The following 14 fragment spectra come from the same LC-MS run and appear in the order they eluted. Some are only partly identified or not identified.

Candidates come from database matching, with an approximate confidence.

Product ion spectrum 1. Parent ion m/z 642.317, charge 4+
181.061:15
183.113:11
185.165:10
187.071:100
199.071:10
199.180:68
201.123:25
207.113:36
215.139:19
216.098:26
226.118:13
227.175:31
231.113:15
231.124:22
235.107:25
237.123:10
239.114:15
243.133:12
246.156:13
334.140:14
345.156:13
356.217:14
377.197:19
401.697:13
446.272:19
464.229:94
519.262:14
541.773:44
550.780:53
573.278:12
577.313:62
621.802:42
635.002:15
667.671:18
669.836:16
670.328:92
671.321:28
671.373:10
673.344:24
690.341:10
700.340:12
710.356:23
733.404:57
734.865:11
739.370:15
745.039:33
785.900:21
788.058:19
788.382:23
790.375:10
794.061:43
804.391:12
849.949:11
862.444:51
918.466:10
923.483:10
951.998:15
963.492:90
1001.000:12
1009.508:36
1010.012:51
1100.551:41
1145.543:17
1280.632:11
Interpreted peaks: 187.071 = b2 | 464.229 = y4 | 963.492 = y9 | 577.313 = y5 | 733.404 = y7 | 550.780 = y10++ | 1010.012 = y18++ iso1 | 862.444 = y8 | 541.773 = y10-H2O++ | 794.061 = y21+++ | 1100.551 = y10 | 207.113 = int FS-CO | 1009.508 = y18++ | 745.039 = y20+++ | 216.098 = int SQ | 201.123 = int LS | 235.107 = int FS | 673.344 = y18+++ | 785.900 = y14++ | 377.197 = y3 | 239.114 = int HT | 951.998 = y17++ | 635.002 = y17+++ | 334.140 = b3 | 246.156 = y2 | 1001.000 = y18-NH3++ | 849.949 = y15++ | 183.113 = int LS-H2O | 923.483 = y16++ | 671.373 = y12++
Rank 1: GEFSQN(deam)GFKNDLKHTEGVLSMAR - firm, 98%
Mods: deamidation on N6
Elemental formula: C110H172N32O37S
Protein: Peptidyl-prolyl cis-trans isomerase (ppiB, C7G6M5)
Species: Roseburia intestinalis
Residues the ladder does not order: G1-E2, S4-Q5, N10-D11, L12-K13, G17-V18, A22-R23

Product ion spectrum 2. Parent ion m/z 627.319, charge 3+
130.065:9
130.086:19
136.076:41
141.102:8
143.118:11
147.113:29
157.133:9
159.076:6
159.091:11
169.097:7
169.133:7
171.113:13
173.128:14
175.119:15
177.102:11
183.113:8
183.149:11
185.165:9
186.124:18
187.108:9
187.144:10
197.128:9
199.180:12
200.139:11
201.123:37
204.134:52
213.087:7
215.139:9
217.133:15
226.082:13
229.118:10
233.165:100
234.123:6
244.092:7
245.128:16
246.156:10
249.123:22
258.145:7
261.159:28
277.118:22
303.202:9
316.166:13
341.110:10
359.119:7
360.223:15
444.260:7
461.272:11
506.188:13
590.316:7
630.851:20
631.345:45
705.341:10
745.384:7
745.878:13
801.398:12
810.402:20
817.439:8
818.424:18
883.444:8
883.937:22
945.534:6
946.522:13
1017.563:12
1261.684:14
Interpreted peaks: 233.165 = a2 | 204.134 = y2 | 631.345 = y12++ | 201.123 = int LD-CO | 147.113 = y1 | 261.159 = b2 | 277.118 = int FE | 249.123 = int FE-CO | 883.937 = y16++ | 810.402 = y15++ | 130.086 = y1-NH3 | 186.124 = y2-H2O | 818.424 = y8 | 245.128 = int PF | 217.133 = int PF-CO | 360.223 = y4 | 1261.684 = y12 | 745.878 = y14++ | 226.082 = int EN-H2O | 316.166 = int PFA | 946.522 = y9 | 506.188 = int FEND | 1017.563 = y10 | 801.398 = y8-NH3 | 461.272 = y5 | 200.139 = int AK | 341.110 = int END-H2O | 229.118 = int LD | 705.341 = y7 | 303.202 = y3 | 187.108 = y2-NH3 | 213.087 = int DP | 590.316 = y6 | 359.119 = int END | 444.260 = int PFAK | 258.145 = int TGV | 244.092 = int EN | 159.076 = int TG
Rank 1: IFENDPFAKLDQ(deam)TGVGK - firm, 99%
Mods: deamidation on Q12
Elemental formula: C85H130N20O28
Protein: Pyruvate, phosphate dikinase (ppdK, A0AAQ2UFV3)
Species: Roseburia intestinalis
Residues the ladder does not order: N4-D5, P6-F7

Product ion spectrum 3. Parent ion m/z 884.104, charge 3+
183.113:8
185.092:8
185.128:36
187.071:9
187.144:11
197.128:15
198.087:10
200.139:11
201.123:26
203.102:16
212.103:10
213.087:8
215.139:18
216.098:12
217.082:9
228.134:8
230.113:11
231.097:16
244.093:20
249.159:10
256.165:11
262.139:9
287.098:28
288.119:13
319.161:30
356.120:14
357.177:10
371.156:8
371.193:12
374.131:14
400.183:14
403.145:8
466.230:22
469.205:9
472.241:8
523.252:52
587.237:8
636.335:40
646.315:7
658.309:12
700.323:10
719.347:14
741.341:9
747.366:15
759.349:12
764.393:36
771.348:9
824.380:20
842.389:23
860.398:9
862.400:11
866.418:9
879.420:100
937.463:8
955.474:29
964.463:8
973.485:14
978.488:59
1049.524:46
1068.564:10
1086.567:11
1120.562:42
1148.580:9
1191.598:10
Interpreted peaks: 879.420 = y8 | 978.488 = y9 | 523.252 = y5 | 1049.524 = y10 | 1120.562 = y11 | 636.335 = y6 | 764.393 = y7 | 185.128 = b2 | 319.161 = y3 | 955.474 = b10-H2O | 287.098 = int GGGD | 842.389 = b9-H2O | 466.230 = y4 | 244.093 = int N(deam)Q | 215.139 = int TI | 203.102 = int TT | 747.366 = y7-NH3 | 197.128 = int TI-H2O | 973.485 = b10 | 288.119 = int ADT | 759.349 = b8 | 371.193 = b4 | 658.309 = b7 | 216.098 = int N(deam)Q-CO | 862.400 = y8-NH3 | 230.113 = int SAA | 187.144 = int TI-CO | 1086.567 = b11 | 256.165 = b3 | 1191.598 = y12 | 1068.564 = b11-H2O | 357.177 = int N(deam)QL | 212.103 = int SAA-H2O | 217.082 = int DT | 860.398 = b9 | 741.341 = b8-H2O | 262.139 = y2 | 187.071 = int AD | 472.241 = b5 | 937.463 = y20-H2O++ | 403.145 = int ADTD | 228.134 = int IGG | 185.092 = int TT-H2O
Rank 1: ALADTDATTIIGGGDSAAAVN(deam)QLGFGDK - good, 95%
Mods: deamidation on N21
Elemental formula: C112H180N30O44
Protein: Phosphoglycerate kinase (pgk, C7GDN2)
Species: Roseburia intestinalis
Residues the ladder does not order: A1-L2, D6-A7, G12-S16, D27-K28

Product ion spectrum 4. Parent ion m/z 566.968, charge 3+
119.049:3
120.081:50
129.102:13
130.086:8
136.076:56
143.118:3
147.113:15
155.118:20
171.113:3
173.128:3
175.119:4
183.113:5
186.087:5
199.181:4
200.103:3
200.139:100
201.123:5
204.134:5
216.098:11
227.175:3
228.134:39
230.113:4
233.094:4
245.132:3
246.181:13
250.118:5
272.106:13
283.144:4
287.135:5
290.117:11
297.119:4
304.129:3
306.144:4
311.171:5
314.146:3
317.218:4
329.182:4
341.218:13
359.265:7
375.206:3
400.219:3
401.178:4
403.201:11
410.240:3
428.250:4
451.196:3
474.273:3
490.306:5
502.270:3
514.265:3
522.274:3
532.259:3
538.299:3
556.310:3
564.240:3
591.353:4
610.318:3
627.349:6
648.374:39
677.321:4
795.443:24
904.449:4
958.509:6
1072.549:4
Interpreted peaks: 200.139 = a2 | 136.076 = imm Y | 120.081 = imm F | 228.134 = b2 | 648.374 = y6 | 795.443 = y7 | 147.113 = y1 | 129.102 = y1-H2O | 341.218 = b3 | 246.181 = y2 | 272.106 = int GTM-H2O | 216.098 = int SQ | 290.117 = int GTM | 403.201 = int GTML | 130.086 = y1-NH3 | 359.265 = y3 | 958.509 = y8 | 627.349 = b6 | 201.123 = int LS | 183.113 = int LS-H2O | 186.087 = int AN | 311.171 = int LSQ-H2O | 490.306 = y4 | 287.135 = int SQA | 591.353 = y5 | 199.181 = int IL-CO | 1072.549 = y9 | 401.178 = int SQAN | 233.094 = int TM | 329.182 = int LSQ | 428.250 = b4 | 904.449 = b8 | 306.144 = int FGT | 556.310 = b5 | 538.299 = b5-H2O | 227.175 = int IL | 400.219 = int LSQA | 410.240 = b4-H2O | 245.132 = int ML | 200.103 = int QA | 610.318 = b6-NH3 | 314.146 = int QAN | 173.128 = int LS-CO
Rank 1: (cam)-GILSQANYFGTMLVK - fair, 70% or none of these - speculative, 30%

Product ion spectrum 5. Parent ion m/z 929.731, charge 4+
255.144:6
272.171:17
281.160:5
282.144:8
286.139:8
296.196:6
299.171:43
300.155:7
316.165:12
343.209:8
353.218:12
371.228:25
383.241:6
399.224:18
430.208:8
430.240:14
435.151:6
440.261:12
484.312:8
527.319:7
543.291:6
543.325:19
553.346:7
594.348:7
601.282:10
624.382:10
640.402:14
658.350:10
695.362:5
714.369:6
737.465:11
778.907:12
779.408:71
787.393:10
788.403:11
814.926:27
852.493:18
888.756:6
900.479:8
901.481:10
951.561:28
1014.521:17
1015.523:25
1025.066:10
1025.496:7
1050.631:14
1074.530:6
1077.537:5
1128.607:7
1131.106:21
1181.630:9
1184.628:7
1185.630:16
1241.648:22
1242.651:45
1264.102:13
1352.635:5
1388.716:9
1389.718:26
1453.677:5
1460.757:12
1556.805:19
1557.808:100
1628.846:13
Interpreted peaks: 951.561 = y9 | 371.228 = b3 | 1131.106 = y21++ | 399.224 = int ELGV | 852.493 = y8 | 640.402 = b6 | 1050.631 = y10 | 1264.102 = b23++ | 440.261 = y4 | 353.218 = b3-H2O | 737.465 = y7 | 624.382 = y6 | 1025.066 = y19++ | 1181.630 = y22++ | 282.144 = int ELG-H2O | 484.312 = b4 | 1025.496 = y28+++ | 594.348 = y11++ | 553.346 = y5 | 300.155 = int ELG | 888.756 = b24+++ | 435.151 = int FGDD | 383.241 = y3 | 1077.537 = y30+++ | 1352.635 = b12 | 1453.677 = b13
Rank 1: LKELGVFGDDYDTPDGTGVRDYIHVVDLALGHVK isolated at M+2 - good, 90%
Mods: none
Elemental formula: C167H257N43O53
Residues the ladder does not order: L1-E3, G5-V6, F7-D12, P14-D15, G16-I23, H32-K34

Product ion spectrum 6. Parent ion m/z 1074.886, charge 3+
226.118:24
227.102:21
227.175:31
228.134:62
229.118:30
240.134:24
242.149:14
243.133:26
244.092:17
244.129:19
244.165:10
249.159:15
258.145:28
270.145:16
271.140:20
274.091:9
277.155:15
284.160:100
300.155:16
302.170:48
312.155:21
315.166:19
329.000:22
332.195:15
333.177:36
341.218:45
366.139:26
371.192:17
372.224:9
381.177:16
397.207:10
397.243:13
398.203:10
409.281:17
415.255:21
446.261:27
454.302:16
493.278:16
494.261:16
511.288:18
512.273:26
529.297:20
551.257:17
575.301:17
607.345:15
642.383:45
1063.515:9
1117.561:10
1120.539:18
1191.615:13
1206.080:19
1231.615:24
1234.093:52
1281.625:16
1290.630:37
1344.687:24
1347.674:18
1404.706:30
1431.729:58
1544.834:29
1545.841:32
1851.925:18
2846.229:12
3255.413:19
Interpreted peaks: 284.160 = b3-H2O | 228.134 = int LN | 1431.729 = y13 | 1234.093 = y24++ | 302.170 = b3 | 642.383 = b6 | 341.218 = int LLN | 1290.630 = y25++ | 333.177 = y3 | 227.175 = int LL | 229.118 = int ID | 258.145 = y2-H2O | 446.261 = y4 | 512.273 = b5-NH3 | 243.133 = int LE | 1231.615 = y11 | 1344.687 = y12 | 415.255 = b4 | 529.297 = b5 | 244.129 = int DK | 315.166 = y3-H2O | 511.288 = b5-H2O | 1120.539 = y21++ | 1851.925 = y17 | 575.301 = y5 | 1281.625 = y25-H2O++ | 300.155 = int ELG | 454.302 = int LLNI | 249.159 = int YI-CO | 277.155 = int YI | 397.243 = b4-H2O | 1117.561 = y10
Rank 1: STLLNIIGGIDSADSGYISINGDKLEELGEK isolated at M+1 - firm, 99%
Mods: none
Elemental formula: C139H229N35O52
Protein: ABC transporter, ATP-binding protein (bceA, C7GAL2)
Species: Roseburia intestinalis
Residues the ladder does not order: S1-L3, G8-I10, D11-D14, S15-I18, G22-E26, G29-K31

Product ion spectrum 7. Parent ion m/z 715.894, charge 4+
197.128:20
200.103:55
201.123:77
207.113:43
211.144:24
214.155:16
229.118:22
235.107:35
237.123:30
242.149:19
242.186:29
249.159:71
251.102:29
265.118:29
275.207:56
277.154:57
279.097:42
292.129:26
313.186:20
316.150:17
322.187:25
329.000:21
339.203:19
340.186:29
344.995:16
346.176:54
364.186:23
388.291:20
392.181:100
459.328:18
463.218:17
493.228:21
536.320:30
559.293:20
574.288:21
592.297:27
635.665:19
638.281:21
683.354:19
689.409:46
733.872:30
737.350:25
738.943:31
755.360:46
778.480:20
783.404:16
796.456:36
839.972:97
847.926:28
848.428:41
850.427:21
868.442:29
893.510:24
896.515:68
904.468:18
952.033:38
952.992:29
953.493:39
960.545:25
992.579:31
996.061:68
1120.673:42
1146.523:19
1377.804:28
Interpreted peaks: 392.181 = int YLD | 839.972 = y16++ | 201.123 = b2 | 249.159 = int YL-CO | 896.515 = y17++ | 996.061 = y19++ | 277.154 = int YL | 275.207 = y2 | 200.103 = int AQ | 346.176 = b3-H2O | 689.409 = y13++ | 755.360 = b6 | 279.097 = int DY | 1120.673 = y10 | 952.033 = y18-NH3++ | 796.456 = y15++ | 992.579 = y9 | 738.943 = y14++ | 237.123 = int TY-CO | 242.186 = int IK | 251.102 = int DY-CO | 265.118 = int TY | 868.442 = b7 | 1377.804 = y13 | 592.297 = b5 | 737.350 = b6-H2O | 960.545 = y18++ | 893.510 = y8 | 364.186 = b3 | 229.118 = int LD | 493.228 = int TYLD | 574.288 = b5-H2O | 850.427 = b7-H2O | 388.291 = y3 | 313.186 = int IAQ | 778.480 = y7 | 242.149 = int QL | 459.328 = y4 | 316.150 = int LSD | 463.218 = int DYIA | 214.155 = int QL-CO
Rank 1: VTYLDYIAQLSDVSGIKVDTFAALKK isolated at M+2 - firm, 99%
Mods: none
Elemental formula: C132H212N30O40
Protein: Uronate isomerase (uxaC, C7G7K6)
Species: Roseburia intestinalis
Residues the ladder does not order: V1-T2, L4-D5, S14-I16, T20-A22

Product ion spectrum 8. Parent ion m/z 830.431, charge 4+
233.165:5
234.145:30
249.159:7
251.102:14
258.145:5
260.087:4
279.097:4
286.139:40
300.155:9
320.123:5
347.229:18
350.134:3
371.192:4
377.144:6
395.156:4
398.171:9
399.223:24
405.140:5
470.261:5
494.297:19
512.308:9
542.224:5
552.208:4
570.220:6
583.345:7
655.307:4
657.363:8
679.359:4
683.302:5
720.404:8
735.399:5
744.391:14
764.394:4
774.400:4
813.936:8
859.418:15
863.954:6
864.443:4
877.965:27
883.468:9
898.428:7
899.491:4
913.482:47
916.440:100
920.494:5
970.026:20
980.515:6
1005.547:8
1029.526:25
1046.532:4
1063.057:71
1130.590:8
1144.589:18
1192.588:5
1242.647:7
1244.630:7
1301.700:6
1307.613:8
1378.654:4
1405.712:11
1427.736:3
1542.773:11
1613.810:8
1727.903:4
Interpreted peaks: 916.440 = y8 | 1063.057 = b19++ | 913.482 = b16++ | 286.139 = b3 | 234.145 = y2 | 877.965 = b15++ | 1029.526 = y9 | 399.223 = b4 | 970.026 = b17++ | 494.297 = y4 | 347.229 = y3 | 1144.589 = b20++ | 859.418 = y7 | 744.391 = y6 | 251.102 = int SY | 883.468 = b8 | 398.171 = int SYF | 512.308 = b5 | 300.155 = int LAD | 720.404 = b7 | 1307.613 = y11 | 1005.547 = b18++ | 657.363 = y5 | 813.936 = b14++ | 583.345 = b6 | 898.428 = y8-H2O | 1301.700 = b11 | 1192.588 = y10 | 258.145 = a3 | 371.192 = int ALAD | 764.394 = b13++ | 1378.654 = y12 | 279.097 = int DY | 1046.532 = b9 | 260.087 = int GDS | 350.134 = int ADY
Rank 1: DAVILAHYYVRPEVQALADYIGDSYFLSK isolated at M+2 - firm, 99%
Mods: none
Elemental formula: C155H230N36O45
Protein: Quinolinate synthase (nadA, C7G7P4)
Species: Roseburia intestinalis
Residues the ladder does not order: D1-V3, V10-R11, P12-E13, S28-K29

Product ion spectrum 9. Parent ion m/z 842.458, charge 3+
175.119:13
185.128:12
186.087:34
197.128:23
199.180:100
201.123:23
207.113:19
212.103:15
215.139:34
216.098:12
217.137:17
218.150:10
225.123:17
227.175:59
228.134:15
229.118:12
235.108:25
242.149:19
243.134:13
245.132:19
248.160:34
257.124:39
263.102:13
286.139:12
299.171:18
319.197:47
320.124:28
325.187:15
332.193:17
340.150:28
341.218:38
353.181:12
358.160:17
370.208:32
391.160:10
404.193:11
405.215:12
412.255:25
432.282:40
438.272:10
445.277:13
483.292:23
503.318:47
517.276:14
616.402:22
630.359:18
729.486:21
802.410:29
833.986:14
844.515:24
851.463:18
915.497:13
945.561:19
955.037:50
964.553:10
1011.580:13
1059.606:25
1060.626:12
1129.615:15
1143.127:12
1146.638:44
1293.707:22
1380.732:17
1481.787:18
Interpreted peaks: 199.180 = a2 | 227.175 = b2 | 503.318 = y5 | 319.197 = y3 | 1146.638 = y11 | 432.282 = y4 | 257.124 = int NAA | 341.218 = b3 | 186.087 = int NA | 248.160 = y2 | 370.208 = int INAA | 802.410 = b8 | 320.124 = int FGD | 1059.606 = y10 | 235.108 = int SF | 412.255 = b4 | 844.515 = y8 | 201.123 = int DI-CO | 483.292 = b5 | 616.402 = y6 | 1293.707 = y12 | 729.486 = y7 | 242.149 = int IQ | 207.113 = int SF-CO | 945.561 = y9 | 630.359 = b6 | 1481.787 = y14 | 299.171 = int INA | 1380.732 = y13 | 1129.615 = y11-NH3 | 228.134 = int IN | 915.497 = b9 | 185.128 = int LA | 229.118 = int DI | 216.098 = int NT | 286.139 = int GDI | 404.193 = int NAAF | 391.160 = int AFGD
Rank 1: LINAAFGDIQTSFSNTDLLALATK isolated at M+1 - firm, 98%
Mods: none
Elemental formula: C113H182N28O37
Protein: Biofilm regulatory protein A (brpA, C7G5V5)
Species: Roseburia intestinalis
Residues the ladder does not order: G7-D8, T23-K24

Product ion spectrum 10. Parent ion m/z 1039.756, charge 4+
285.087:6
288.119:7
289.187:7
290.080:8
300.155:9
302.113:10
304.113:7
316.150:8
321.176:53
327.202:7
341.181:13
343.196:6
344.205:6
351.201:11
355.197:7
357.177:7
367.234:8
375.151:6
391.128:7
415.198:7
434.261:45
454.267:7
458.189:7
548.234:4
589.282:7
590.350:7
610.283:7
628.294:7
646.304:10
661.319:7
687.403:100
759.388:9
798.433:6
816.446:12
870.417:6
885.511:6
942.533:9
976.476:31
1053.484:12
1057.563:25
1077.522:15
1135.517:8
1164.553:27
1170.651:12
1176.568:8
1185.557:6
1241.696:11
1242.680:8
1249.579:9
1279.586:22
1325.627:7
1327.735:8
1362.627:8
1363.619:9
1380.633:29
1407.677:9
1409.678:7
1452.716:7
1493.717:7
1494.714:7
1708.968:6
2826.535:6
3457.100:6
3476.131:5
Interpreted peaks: 687.403 = y7 | 321.176 = y3 | 434.261 = y4 | 976.476 = y9 | 1380.633 = y13 | 1164.553 = y11 | 1279.586 = y12 | 1077.522 = y10 | 341.181 = b4-H2O | 816.446 = y8 | 302.113 = int WD | 646.304 = b7 | 759.388 = b8 | 1407.677 = y24-H2O++ | 1363.619 = y13-H2O iso1 | 300.155 = int DAI | 1362.627 = y13-H2O | 290.080 = int C(cam)E | 367.234 = int PGVL | 628.294 = b7-H2O | 304.113 = int STD | 1494.714 = y14 iso1 | 1493.717 = y14 | 288.119 = int TDA | 415.198 = int IWD | 454.267 = int PGVLS | 391.128 = int TC(cam)E | 590.350 = y6 | 870.417 = b9-H2O | 798.433 = y8-H2O | 375.151 = int STDA | 344.205 = y7++
Rank 1: GITSTDAIEGTYLDNYKQIWDLYITDSTC(cam)EPGVLSSK isolated at M+2 - fair, 80% or GITSTDAIEGTYLDN(deam)YKQIWDLYITDSTC(cam)EPGVLSSK isolated at M+1 - speculative, 5% or none of these - speculative, 15%
The 1 Da shift has two readings: isotope or deamidation.
Protein: ABC transporter, solute-binding protein (RIL182_01586, C7G847)
Species: Roseburia intestinalis

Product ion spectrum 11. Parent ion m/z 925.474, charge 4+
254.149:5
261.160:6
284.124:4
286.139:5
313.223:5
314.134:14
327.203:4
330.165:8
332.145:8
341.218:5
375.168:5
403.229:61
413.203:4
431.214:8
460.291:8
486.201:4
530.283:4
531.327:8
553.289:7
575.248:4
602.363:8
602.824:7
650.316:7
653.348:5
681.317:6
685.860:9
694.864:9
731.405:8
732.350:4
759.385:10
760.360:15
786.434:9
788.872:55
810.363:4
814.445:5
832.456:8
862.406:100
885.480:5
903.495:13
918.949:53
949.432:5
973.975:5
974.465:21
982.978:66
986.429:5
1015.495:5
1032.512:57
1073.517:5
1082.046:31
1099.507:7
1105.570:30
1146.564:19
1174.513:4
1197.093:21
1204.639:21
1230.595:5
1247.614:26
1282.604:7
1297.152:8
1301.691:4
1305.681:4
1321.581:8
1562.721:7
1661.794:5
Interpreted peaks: 862.406 = y14++ | 982.978 = y16++ | 403.229 = y3 | 1032.512 = y17++ | 788.872 = y13++ | 918.949 = y15++ | 1082.046 = y18++ | 1105.570 = b11 | 1247.614 = y21++ | 974.465 = y16-NH3++ | 1204.639 = b12 | 1197.093 = y20++ | 1146.564 = y19++ | 760.360 = y12++ | 314.134 = int TTE-H2O | 903.495 = b9 | 759.385 = b15-H2O++ | 694.864 = b14-H2O++ | 1297.152 = y22++ | 602.363 = b6 | 531.327 = b5 | 330.165 = int TEV | 332.145 = int TTE | 431.214 = int VTTE | 731.405 = b7 | 832.456 = b8 | 460.291 = b4 | 650.316 = y10++ | 1282.604 = y10-NH3 | 602.824 = b12++ | 553.289 = b11++ | 261.160 = int LF | 681.317 = y5 | 973.975 = y16-H2O++ | 653.348 = b13++ | 341.218 = int VQL | 375.168 = int TAMA | 949.432 = y7-NH3 | 885.480 = b9-H2O | 313.223 = b3 | 814.445 = b8-H2O | 810.363 = y6 | 327.203 = int VVQ | 1305.681 = b13
Rank 1: AKLFAAETAMAVTTEVVQLFGGYGYIREYDVER isolated at M+1 - firm, 99%
Mods: none
Elemental formula: C168H257N41O51S
Protein: Acyl-CoA dehydrogenase, C-terminal domain protein (bcd, C7G575)
Species: Roseburia intestinalis
Residues the ladder does not order: A1-L3, M10-A11, G22-Y23, G24-R27, Y29-D30, V31-R33

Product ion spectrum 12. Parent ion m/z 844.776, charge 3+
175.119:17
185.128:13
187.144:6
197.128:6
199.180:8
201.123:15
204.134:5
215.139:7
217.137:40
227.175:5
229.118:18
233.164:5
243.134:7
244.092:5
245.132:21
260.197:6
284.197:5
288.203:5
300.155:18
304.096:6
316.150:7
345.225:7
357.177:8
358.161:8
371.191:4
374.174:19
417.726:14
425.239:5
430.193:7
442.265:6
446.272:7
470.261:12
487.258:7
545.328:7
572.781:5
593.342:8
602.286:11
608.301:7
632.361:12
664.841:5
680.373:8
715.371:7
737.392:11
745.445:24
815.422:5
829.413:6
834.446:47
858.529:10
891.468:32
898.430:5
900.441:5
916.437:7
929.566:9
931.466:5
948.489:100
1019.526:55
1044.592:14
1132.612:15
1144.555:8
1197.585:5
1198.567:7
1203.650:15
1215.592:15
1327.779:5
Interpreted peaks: 948.489 = y10 | 1019.526 = y11 | 834.446 = y8 | 217.137 = a2 | 891.468 = y9 | 245.132 = b2 | 374.174 = b3 | 229.118 = int LD | 300.155 = int IDA | 175.119 = y1 | 201.123 = int SI | 1215.592 = b11 | 1203.650 = y13 | 1132.612 = y12 | 417.726 = y8++ | 185.128 = int AI | 737.392 = y7 | 602.286 = b5 | 358.161 = int ELD | 680.373 = y6 | 1144.555 = b10 | 593.342 = y5 | 715.371 = b6 | 916.437 = b8 | 316.150 = int SID | 487.258 = b4 | 243.134 = int IE | 430.193 = int DLNS | 215.139 = int IE-CO | 446.272 = y4 | 345.225 = y3 | 1198.567 = b11-NH3 | 829.413 = b7 | 931.466 = y10-NH3 | 1197.585 = b11-H2O | 288.203 = y2 | 898.430 = b8-H2O | 371.191 = int DAIA
Rank 1: MIELDLNSIDAIAIAGGPGSFTGLR isolated at M+1 - firm, 99%
Mods: none
Elemental formula: C111H183N29O36S
Residues the ladder does not order: M1-I2, I9-D10

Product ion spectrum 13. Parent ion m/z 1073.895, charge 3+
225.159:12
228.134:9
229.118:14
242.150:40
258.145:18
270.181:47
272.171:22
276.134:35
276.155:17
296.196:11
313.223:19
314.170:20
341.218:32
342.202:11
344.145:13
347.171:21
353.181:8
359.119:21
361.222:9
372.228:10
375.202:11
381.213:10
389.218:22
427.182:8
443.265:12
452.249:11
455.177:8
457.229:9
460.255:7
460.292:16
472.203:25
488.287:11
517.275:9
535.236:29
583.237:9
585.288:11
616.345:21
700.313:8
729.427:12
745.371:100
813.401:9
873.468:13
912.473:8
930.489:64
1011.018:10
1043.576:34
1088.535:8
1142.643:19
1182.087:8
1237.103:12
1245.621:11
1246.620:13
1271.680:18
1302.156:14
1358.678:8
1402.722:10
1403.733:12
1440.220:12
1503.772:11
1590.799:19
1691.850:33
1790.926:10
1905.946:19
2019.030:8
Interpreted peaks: 745.371 = y7 | 930.489 = y9 | 270.181 = b3 | 242.150 = int QI | 276.134 = int FQ | 1043.576 = y10 | 1691.850 = y16 | 341.218 = b4 | 535.236 = y5 | 472.203 = int IQDD | 389.218 = int FQI | 347.171 = int AFQ | 359.119 = int QDD | 616.345 = b6 | 1590.799 = y15 | 313.223 = a4 | 1142.643 = y11 | 1905.946 = y18 | 1271.680 = y12 | 258.145 = y2-H2O | 276.155 = y2 | 460.292 = a5 | 1302.156 = y24++ | 229.118 = int DI | 344.145 = int DDI | 873.468 = y8 | 1237.103 = y23-NH3++ | 729.427 = b7 | 1403.733 = y13 iso1 | 488.287 = b5 | 1245.621 = y23++ | 1503.772 = y14 | 342.202 = int DIL | 1790.926 = y17 | 1402.722 = y13 | 457.229 = int DDIL | 517.275 = int FQIQ | 2019.030 = y19 | 912.473 = y9-H2O | 460.255 = int LAFQ
Rank 1: VGLAFQIQDDILDVTSTMEVLGKPIGSDEK isolated at M+1 - firm, 99%
Mods: none
Elemental formula: C141H232N34O49S
Protein: Farnesyl diphosphate synthase (RIL182_01733, C7GCD1)
Species: Roseburia intestinalis
Residues the ladder does not order: V1-L3, Q8-I11, P24-I25, G26-D28, E29-K30

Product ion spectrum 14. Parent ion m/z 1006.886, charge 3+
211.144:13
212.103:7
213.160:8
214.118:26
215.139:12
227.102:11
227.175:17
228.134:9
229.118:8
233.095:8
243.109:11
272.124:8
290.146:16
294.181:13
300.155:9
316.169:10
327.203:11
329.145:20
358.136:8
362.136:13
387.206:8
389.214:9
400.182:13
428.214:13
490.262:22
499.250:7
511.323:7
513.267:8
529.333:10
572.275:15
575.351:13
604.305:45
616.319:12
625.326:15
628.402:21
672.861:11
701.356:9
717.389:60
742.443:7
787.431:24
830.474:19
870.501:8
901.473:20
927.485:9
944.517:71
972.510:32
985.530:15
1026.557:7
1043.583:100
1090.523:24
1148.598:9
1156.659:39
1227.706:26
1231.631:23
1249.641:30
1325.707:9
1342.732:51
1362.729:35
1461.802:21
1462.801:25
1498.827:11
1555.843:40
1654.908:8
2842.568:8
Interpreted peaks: 1043.583 = y9 | 944.517 = y8 | 717.389 = y6 | 1342.732 = y12 | 604.305 = y5 | 1555.843 = y15 | 1156.659 = y10 | 1362.729 = b12 | 1249.641 = b11 | 1227.706 = y11 | 214.118 = int VN | 1462.801 = b13 iso1 | 1231.631 = b11-H2O | 490.262 = y4 | 628.402 = b6 | 1461.802 = b13 | 329.145 = int GGVD | 830.474 = y7 | 227.175 = int IL | 290.146 = y2 | 985.530 = b9 | 625.326 = b11++ | 215.139 = int TI | 616.319 = b11-H2O++ | 327.203 = int LVN | 243.109 = int NQ | 672.861 = b12-H2O++ | 1498.827 = y14 | 529.333 = b5 | 1148.598 = b10 | 228.134 = int NI | 1325.707 = y12-NH3 | 927.485 = y8-NH3 | 300.155 = int DAI | 389.214 = y3 | 358.136 = int NQD | 213.160 = int LV | 870.501 = b8 | 1654.908 = y16 | 272.124 = int GVD | 742.443 = b7 | 511.323 = b5-H2O | 1026.557 = y9-NH3
Rank 1: KLSSLVNQDYTIVGGVDAIVNILNTVDR isolated at M+2 - firm, 99%
Mods: none
Elemental formula: C132H222N36O44
Protein: Flagellar motor switch protein FliG (fliG, C7GBW2)
Species: Roseburia intestinalis
Residues the ladder does not order: K1-L5, G15-V16, D27-R28

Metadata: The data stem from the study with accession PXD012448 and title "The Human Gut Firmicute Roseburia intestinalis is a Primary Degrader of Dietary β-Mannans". Sample source (organism): Roseburia intestinalis L1-82. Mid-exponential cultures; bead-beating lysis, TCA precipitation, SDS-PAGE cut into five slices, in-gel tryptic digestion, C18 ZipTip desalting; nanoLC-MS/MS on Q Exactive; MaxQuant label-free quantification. Experimental condition: strain: L1-82; genome: PRJNA30005; medium: YCFA with 0.5% glucose; time: mid-exponential phase. The proteins were cleaved with trypsin. Spectra were recorded on Q Exactive using HCD fragmentation.